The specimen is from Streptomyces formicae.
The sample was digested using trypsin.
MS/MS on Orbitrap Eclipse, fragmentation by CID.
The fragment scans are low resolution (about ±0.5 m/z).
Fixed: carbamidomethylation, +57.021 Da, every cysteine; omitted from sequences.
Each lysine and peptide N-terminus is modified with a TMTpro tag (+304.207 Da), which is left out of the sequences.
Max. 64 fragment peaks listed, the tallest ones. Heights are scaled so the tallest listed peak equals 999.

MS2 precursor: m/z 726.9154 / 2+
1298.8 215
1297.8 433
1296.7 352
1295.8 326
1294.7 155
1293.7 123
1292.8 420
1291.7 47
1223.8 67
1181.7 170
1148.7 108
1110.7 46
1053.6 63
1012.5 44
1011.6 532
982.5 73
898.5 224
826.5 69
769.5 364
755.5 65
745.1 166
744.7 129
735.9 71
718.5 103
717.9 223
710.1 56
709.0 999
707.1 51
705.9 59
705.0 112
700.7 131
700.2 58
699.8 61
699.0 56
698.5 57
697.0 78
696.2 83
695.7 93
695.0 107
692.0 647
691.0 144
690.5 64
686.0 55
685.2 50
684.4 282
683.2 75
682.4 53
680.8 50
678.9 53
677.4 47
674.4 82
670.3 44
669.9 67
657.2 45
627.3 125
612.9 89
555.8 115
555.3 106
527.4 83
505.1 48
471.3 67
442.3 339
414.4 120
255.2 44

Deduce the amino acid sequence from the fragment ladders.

With m/z 726.9154 and charge 2+, the precursor has a neutral mass of 1451.816 Da.

The y ladder begins at 19.018 (water plus a proton) and is read from the C-terminus:
y ion 471.3: +452.3 = unidentified residues
y ion 627.3: +156.0 = possibly R, or G + V
y ion 698.5: +71.2 = A
y ion 769.5: +71.0 = A
y ion 898.5: +129.0 = E
y ion 1011.6: +113.1 = L/I
The gap from the last y ion to the whole peptide (MH+) is 441.2, which corresponds to H with the terminal +304.21

b fragments, read from the N-terminus, starting with one proton (1.007):
b1 442.3: +441.3 = H with the terminal +304.21
b2 555.3: +113.0 = L/I
b3 684.4: +129.1 = E
b4 755.5: +71.1 = A
b5 826.5: +71.0 = A
b ion 982.5: +156.0 = possibly R, or G + V
b ion 1053.6: +71.1 = A
b ion 1110.7: +57.1 = G
b ion 1181.7: +71.0 = A
Step from the last b ion to MH+ less water: 253.1 = possibly P + R

Sequence with mass gaps: HLEAA<156.0>AGA<253.1>. Read L as L or I.

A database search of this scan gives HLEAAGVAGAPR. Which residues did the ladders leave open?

GV accounts for the 156.0 gap (calc. 156.090).
PR accounts for the 253.1 gap (calc. 253.154).
Its calculated mass is 1451.817 Da, and the precursor gives 1451.816.

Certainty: 99%
Ions assigned: 471.3: y5; 627.3: y7; 698.5: y8; 769.5: y9; 898.5: y10; 1011.6: y11; 442.3: b1; 555.3: b2; 684.4: b3; 755.5: b4; 826.5: b5; 982.5: b7; 1053.6: b8; 1110.7: b9; 555.8: b9++; 1181.7: b10; 255.2: y2-NH3; 414.4: a1; 527.4: a2; 717.9: parent-H2O++; 685.2: b3 isotope; 1012.5: y11 isotope